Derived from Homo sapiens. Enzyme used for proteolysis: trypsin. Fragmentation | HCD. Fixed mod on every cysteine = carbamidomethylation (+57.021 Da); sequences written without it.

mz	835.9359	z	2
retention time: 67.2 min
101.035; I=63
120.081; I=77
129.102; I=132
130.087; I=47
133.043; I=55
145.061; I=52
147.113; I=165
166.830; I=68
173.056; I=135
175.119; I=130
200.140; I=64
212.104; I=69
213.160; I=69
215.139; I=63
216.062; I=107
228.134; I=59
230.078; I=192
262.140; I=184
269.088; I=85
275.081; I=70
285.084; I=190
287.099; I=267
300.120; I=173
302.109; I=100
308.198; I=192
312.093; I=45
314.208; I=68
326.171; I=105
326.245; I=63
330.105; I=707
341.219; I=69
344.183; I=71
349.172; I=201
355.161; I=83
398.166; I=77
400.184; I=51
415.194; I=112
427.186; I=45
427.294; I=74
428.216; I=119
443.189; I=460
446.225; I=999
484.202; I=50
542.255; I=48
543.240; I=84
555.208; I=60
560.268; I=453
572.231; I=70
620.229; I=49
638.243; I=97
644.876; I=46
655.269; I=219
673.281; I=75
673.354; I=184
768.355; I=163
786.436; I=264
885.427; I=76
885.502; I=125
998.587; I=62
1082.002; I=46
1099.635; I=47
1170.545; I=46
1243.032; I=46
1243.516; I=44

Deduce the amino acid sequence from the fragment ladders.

From precursor m/z 835.9359 and charge 2+, the neutral mass comes to 1669.857 Da.

Here is the y series, read from the C-terminus and starting from water plus a proton (19.018):
y1 147.113: +128.095 = K
y2 262.140: +115.027 = D
y3 349.172: +87.032 = S
y4 446.225: +97.053 = P
y5 560.268: +114.043 = N
y6 673.354: +113.086 = L/I
y7 786.436: +113.082 = L/I
y8 885.502: +99.066 = V
y9 998.587: +113.085 = L/I
y10 1099.635: +101.048 = T
Beyond the last y ion, up to the whole peptide (MH+): 571.23 = a gap, left open

b fragments, read from the N-terminus, starting with one proton (1.007):
b1 101.035: +100.028 = G with the terminal +43.01
b2 216.062: +115.027 = D
b3 330.105: +114.043 = N
b4 443.189: +113.084 = L/I
b5 572.231: +129.042 = E
b6 673.281: +101.050 = T
b8 885.427: +212.146 = a gap consistent with L/I + V

It matches [Carbamyl]-GDNLETLVLLNPSDK, which is 1669.852 Da by calculation. Caveat: nothing in these steps tells L from I.

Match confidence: 99%
Ion assignments:
147.11	y1
262.14	y2
349.17	y3
446.23	y4
560.27	y5
673.35	y6
786.44	y7
885.50	y8
998.59	y9
1099.64	y10
101.04	b1
216.06	b2
330.11	b3
443.19	b4
572.23	b5
673.28	b6
885.43	b8
129.10	y1-H2O
130.09	y1-NH3
428.22	y4-H2O
542.26	y5-H2O
543.24	y5-NH3
312.09	b3-H2O
555.21	b5-NH3
655.27	b6-H2O
768.36	b7-H2O
302.11	a3
415.19	a4
200.14	NL-CO internal
212.10	NP internal
213.16	LV internal
215.14	TL internal
228.13	NL internal
230.08	DN internal
300.12	PSD internal
314.21	TLV internal
326.17	LET-H2O internal
326.25	LVL internal
341.22	LLN internal
344.18	LET internal
427.29	TLVL internal